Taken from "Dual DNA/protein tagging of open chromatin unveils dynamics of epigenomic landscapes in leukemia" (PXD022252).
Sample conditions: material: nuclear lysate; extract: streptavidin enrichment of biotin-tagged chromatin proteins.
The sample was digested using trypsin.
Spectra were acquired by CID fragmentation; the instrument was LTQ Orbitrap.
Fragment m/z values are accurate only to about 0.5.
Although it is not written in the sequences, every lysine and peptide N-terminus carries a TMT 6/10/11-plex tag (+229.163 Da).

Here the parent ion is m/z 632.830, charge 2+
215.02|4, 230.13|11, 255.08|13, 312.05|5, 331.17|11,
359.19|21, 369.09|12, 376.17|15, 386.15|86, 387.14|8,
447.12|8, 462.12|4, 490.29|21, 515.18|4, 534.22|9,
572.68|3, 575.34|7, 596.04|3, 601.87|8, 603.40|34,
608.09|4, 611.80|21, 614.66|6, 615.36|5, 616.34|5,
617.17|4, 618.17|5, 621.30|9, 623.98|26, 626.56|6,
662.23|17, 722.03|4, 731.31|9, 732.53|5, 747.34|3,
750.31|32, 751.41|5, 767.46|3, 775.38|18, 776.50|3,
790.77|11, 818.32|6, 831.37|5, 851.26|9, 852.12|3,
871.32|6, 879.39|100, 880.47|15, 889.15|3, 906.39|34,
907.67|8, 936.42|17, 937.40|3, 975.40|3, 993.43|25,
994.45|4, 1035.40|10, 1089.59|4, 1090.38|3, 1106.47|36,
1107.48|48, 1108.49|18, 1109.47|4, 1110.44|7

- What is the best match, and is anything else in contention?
  EMLFEGGPR, 99%

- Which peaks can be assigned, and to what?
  {"y4": 386.15, "y5": 515.18, "y6": 662.23, "y7": 775.38, "y8": 906.39, "b1": 359.19, "b2": 490.29, "b3": 603.40, "b4": 750.31, "b5": 879.39, "b6": 936.42, "b7": 993.43, "y2-NH3": 255.08, "y3-NH3": 312.05, "y4-NH3": 369.09, "b7-H2O": 975.40, "a1": 331.17, "a2": 462.12, "a3": 575.34, "prec-H2O++": 623.98, "y4 13C": 387.14, "b4 13C": 751.41, "y7 13C": 776.50, "b5 13C": 880.47, "b6 13C": 937.40, "b7 13C": 994.45}

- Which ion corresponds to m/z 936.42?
  m/z 936.42 represents b6, namely the first 6 residues (EMLFEG), charge 1+.

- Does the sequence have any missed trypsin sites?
  No site was missed.

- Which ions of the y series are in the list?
  y4, y5, y6, y7 and y8.

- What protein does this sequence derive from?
  Nuclear pore membrane glycoprotein 210 (NUP210, Q8TEM1), residues 661 to 669.